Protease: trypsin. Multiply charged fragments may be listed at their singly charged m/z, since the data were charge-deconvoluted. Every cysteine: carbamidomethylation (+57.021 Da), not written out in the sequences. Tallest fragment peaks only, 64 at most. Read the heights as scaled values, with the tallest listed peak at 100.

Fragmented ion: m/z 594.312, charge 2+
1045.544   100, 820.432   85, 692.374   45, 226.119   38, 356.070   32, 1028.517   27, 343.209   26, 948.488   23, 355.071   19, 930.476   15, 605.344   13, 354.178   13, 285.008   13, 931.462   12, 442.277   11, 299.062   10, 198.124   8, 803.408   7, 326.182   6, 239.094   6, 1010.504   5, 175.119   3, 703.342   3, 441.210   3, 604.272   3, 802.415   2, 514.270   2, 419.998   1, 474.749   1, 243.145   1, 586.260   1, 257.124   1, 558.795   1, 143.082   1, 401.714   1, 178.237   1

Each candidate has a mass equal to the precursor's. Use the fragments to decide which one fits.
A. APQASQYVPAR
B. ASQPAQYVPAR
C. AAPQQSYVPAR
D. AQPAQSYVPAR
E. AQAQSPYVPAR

C
Ion matches (b and y): 6 for A, 5 for B, 11 for C, 7 for D and 5 for E.

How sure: very high, 99%
Explained peaks: 1045.544 = y9, 820.432 = y7, 692.374 = y6, 226.119 = internal PQ, 1028.517 = y9-NH3, 343.209 = y3, 948.488 = y8, 930.476 = y8-H2O, 605.344 = y5, 354.178 = internal PQQ, 931.462 = y8-NH3, 442.277 = y4, 198.124 = internal PQ-CO, 803.408 = y7-NH3, 326.182 = y3-NH3, 175.119 = y1, 703.342 = internal PQQSYV, 441.210 = internal PQQS, 604.272 = internal PQQSY, 802.415 = y7-H2O, 514.270 = y9-H2O++, 474.749 = y8++, 257.124 = internal QQ, 558.795 = y10++, 143.082 = b2, 401.714 = y7-H2O++